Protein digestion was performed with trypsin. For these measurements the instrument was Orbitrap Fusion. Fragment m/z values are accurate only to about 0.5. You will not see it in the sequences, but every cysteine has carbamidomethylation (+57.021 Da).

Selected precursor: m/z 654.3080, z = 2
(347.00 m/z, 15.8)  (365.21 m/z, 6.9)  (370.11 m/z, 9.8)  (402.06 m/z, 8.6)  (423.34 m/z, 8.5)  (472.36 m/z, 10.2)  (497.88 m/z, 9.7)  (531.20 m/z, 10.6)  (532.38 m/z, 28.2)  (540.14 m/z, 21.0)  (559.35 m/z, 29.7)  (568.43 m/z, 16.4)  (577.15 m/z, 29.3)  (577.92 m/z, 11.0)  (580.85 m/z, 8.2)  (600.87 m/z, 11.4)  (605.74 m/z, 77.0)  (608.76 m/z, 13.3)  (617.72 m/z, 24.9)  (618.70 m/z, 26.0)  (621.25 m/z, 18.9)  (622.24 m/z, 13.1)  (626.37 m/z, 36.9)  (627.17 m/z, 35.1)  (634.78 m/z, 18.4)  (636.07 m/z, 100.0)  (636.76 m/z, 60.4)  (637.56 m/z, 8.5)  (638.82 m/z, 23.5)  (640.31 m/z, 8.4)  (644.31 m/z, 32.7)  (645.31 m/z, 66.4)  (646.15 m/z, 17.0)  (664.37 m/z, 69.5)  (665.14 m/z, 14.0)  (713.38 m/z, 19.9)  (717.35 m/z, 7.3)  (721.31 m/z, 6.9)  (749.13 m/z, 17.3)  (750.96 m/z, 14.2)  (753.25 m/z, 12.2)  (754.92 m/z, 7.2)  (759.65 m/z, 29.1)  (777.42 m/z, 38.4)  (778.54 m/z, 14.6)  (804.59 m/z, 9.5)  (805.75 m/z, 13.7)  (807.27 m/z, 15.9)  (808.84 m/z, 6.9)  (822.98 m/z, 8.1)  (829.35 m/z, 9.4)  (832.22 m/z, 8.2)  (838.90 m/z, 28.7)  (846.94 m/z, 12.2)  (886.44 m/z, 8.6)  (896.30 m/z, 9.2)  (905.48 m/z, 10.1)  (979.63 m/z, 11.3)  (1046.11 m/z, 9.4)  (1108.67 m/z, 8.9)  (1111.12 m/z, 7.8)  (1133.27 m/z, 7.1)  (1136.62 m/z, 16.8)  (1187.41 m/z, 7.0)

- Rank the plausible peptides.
  ATTEQLSTEDGR
ID confidence: 99%
Competing matches: nothing close

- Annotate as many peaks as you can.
  664.37 = y6, 645.31 = parent-H2O(2+), 777.42 = y7, 626.37 = b6-H2O, 644.31 = b6, 559.35 = y5-H2O or y10-H2O(2+), 577.15 = y5, 713.38 = b7-H2O, 568.43 = y10(2+), 347.00 = y3, 778.54 = y7 isotope, 531.20 = b5, 905.48 = y8, 832.22 = b8, 1133.27 = b11

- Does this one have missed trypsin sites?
  No.

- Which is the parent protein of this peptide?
  NADP-dependent oxidoreductase domain-containing protein (KP509_12G090200, A0A8T2TQP6), residues 199 to 210.